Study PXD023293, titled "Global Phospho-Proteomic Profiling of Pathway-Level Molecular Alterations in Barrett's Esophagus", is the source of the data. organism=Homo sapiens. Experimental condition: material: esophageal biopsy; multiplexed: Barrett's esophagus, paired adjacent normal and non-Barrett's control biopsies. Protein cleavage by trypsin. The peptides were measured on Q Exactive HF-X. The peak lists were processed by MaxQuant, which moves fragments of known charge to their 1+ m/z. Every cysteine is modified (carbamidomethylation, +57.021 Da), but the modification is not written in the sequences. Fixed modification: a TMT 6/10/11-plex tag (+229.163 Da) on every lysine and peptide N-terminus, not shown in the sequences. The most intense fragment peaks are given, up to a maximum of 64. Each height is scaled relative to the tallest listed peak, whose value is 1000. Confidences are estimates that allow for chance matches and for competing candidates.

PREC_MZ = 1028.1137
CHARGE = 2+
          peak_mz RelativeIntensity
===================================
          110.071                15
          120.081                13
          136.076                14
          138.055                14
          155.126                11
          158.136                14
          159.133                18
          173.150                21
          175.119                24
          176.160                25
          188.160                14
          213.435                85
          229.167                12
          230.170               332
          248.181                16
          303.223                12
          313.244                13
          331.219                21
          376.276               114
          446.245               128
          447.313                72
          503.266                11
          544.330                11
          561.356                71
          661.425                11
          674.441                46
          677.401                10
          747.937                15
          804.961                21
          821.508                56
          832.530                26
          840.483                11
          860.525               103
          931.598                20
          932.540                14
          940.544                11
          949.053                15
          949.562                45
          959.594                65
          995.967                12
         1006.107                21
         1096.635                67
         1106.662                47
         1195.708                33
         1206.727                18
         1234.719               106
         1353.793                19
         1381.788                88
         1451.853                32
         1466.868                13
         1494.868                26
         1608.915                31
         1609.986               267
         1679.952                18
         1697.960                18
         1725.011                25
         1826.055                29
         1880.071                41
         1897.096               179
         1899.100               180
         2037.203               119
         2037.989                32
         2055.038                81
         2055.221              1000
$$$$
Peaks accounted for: 376.276 y1 +K | 447.313 y2 +A | 561.356 y3 +N | 674.441 y4 +L | 821.508 y5 +F | 949.562 y6 +Q | 1096.635 y7 +F | 1195.708 y8 +V | 1609.986 y10 +GK | 1725.011 y11 +D | 331.219 b1 +T | 446.245 b2 +D | 503.266 b3 +G | 860.525 b4 +K | 959.594 b5 +V | 1106.662 b6 +F | 1234.719 b7 +Q | 1381.788 b8 +F | 1494.868 b9 +L | 747.937 b9++ | 1608.915 b10 +N | 804.961 b10++ | 1679.952 b11 +A | 840.483 b11++ | 544.330 y3-NH3 | 932.540 y6-NH3 | 303.223 a1 | 832.530 a4 | 931.598 a5 | 1206.727 a7 | 1353.793 a8 | 1466.868 a9 | 2055.221 precursor | 661.425 internal GKVF | 120.081 immonium F | 230.170 whole tag
Suggested sequence: TDGKVFQFLNAK (confidence 99%)
Calculated monoisotopic mass: 2054.2133 Da
Order not shown by the fragments: none